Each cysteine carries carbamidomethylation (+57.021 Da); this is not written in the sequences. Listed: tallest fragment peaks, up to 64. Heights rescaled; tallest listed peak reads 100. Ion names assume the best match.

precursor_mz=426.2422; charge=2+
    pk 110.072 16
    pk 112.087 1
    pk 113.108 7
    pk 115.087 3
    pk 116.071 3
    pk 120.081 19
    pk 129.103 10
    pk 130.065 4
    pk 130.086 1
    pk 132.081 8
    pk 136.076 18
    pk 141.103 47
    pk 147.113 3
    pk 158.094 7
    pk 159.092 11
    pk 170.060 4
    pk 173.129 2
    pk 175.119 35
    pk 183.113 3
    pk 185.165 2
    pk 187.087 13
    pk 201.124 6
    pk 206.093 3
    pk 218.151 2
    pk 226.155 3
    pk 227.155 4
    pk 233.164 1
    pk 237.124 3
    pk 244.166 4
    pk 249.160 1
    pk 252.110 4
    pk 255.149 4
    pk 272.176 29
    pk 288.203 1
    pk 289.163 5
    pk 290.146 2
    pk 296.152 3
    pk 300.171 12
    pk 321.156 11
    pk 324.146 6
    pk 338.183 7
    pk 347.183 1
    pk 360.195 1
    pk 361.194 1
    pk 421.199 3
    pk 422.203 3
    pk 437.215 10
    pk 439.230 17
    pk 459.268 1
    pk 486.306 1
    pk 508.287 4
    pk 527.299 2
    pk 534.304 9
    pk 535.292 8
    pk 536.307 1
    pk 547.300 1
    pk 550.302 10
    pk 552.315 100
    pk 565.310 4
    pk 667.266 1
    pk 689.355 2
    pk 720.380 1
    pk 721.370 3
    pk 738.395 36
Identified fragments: 175.119 (y1), 338.183 (y2), 439.230 (y3), 552.315 (y4), 738.395 (y5), 300.171 (b2), 158.094 (y1-NH3), 321.156 (y2-NH3), 422.203 (y3-NH3), 534.304 (y4-H2O), 535.292 (y4-NH3), 720.380 (y5-H2O), 721.370 (y5-NH3), 272.176 (a2), 112.087 (imm R-NH3), 136.076 (imm Y), 159.092 (imm W)
First choice: IWLTYR
Probability: 95%
Modified residues: none
Elemental formula: C42H62N10O9
Theoretical neutral mass: 850.4701 Da
Error: -0.3 ppm
Explained intensity: 56%
Bonds covered: 5 of 5
Order not shown by the fragments: none

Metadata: Taxon: Homo sapiens. Peptides were generated by digestion with trypsin. MS2 fragmentation method: HCD.